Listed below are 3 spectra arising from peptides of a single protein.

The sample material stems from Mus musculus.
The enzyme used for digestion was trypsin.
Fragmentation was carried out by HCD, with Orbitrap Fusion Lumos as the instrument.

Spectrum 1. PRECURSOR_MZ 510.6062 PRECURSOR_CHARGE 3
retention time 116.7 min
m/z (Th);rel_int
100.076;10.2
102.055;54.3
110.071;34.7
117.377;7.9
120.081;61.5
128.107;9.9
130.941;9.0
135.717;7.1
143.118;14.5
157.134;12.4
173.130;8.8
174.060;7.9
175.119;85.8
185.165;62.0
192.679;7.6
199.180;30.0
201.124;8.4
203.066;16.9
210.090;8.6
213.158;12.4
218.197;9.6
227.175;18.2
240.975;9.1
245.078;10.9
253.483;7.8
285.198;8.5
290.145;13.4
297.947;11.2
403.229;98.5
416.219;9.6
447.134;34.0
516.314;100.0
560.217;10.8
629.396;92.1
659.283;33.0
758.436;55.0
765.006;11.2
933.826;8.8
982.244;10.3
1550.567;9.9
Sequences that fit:
1. VISDEDLELLLDR	99%
Ion assignments:
- y4, 516.314
- y3, 403.229
- y5, 629.396
- y1, 175.119
- a2, 185.165
- y6, 758.436
- imm(E), 102.055
- int(SDED), 447.134
- b6, 659.283
- int(LL-28), 199.180
- int(LL), 227.175
- int(SD), 203.066
- y2, 290.145
- b2, 213.158
- int(DE), 245.078
- int(IS-28), 173.130
- int(IS), 201.124

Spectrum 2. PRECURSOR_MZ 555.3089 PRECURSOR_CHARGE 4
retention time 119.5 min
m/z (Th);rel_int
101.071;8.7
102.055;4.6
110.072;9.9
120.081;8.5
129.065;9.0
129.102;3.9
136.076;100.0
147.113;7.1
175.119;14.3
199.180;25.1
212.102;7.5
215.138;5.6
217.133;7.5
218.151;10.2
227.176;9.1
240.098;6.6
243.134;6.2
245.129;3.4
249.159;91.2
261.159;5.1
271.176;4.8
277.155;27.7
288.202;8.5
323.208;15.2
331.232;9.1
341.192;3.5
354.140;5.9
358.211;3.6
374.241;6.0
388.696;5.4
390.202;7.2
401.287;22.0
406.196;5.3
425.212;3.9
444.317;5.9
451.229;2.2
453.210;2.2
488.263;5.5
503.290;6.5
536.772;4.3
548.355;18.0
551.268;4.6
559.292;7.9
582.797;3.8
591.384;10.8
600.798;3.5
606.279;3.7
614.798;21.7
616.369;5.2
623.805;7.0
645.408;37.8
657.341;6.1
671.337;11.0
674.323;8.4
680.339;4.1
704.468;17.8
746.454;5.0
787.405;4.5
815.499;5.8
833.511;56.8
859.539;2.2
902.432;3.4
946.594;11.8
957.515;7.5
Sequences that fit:
1. EQNVLHM(+15.99)LHQILTPFLLR	99%
Ion assignments:
- y5, 645.408
- y3, 401.287
- b10-18^2, 614.798
- y4, 548.355
- y5^2, 323.208
- y1, 175.119
- b11-18^2, 671.337
- imm(H), 110.072
- imm(Q), 101.071
- y2, 288.202
- imm(F), 120.081
- b10^2, 623.805
- b2-18, 240.098
- int(FLL), 374.241
- b3-18, 354.140
- y15^3, 616.369
- y6, 746.454
- y2-17, 271.176
- a1, 102.055
- b9-17^2, 551.268
- b13^2, 787.405
- b11^2, 680.339
- int(PFL), 358.211
- y7, 859.539
- b4-18, 453.210
Probable co-eluting peptide: YLELFLLAK (2+, m/z 555.33): y1 147.113, y2 218.151, b2 277.155, y3 331.232, b3 406.196, y4 444.317, y5 591.384, y6 704.468, y7 833.511, y8 946.594

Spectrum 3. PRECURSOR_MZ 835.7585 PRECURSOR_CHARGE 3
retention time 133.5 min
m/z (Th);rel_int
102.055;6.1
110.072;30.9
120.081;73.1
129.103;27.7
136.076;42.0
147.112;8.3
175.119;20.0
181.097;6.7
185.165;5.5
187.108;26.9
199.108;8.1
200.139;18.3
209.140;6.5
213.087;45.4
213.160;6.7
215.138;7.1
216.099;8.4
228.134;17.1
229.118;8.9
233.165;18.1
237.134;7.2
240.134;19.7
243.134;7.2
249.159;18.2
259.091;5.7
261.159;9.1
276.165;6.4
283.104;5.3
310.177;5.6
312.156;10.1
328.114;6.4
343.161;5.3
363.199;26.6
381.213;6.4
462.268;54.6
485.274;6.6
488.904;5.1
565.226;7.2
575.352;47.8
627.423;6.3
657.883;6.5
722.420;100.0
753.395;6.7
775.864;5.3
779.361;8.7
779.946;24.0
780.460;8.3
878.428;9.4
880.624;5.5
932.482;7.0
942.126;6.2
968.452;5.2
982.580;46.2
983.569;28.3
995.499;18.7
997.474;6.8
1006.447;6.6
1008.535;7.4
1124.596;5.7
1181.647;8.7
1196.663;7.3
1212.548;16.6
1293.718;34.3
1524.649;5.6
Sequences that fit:
1. EKNIYSFNTDPDVFLFLVSTR	99%
Ion assignments:
- y6, 722.420
- imm(F), 120.081
- y4, 462.268
- y5, 575.352
- y8, 982.580
- int(DP), 213.087
- imm(Y), 136.076
- y11, 1293.718
- int(VS), 187.108
- y3, 363.199
- y1, 175.119
- b2-18, 240.134
- int(NI-28), 200.139
- int(FL-28), 233.165
- int(NI), 228.134
- b10, 1212.548
- int(PDV), 312.156
- int(FL), 261.159
- int(NT), 216.099
- y10, 1196.663
- int(LV), 213.160
- b4, 485.274
- int(DPD), 328.114
- y2, 276.165
- a1, 102.055
- int(LV-28), 185.165

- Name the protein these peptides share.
  Lymphocyte-specific helicase (Hells, Q60848).

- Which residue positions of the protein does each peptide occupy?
  EQNVLHMLHQILTPFLLR (416-433), EKNIYSFNTDPDVFLFLVSTR (638-658), VISDEDLELLLDR (774-786).

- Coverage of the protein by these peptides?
  Of the 821 residues in the protein, the peptides cover 52, or 6%.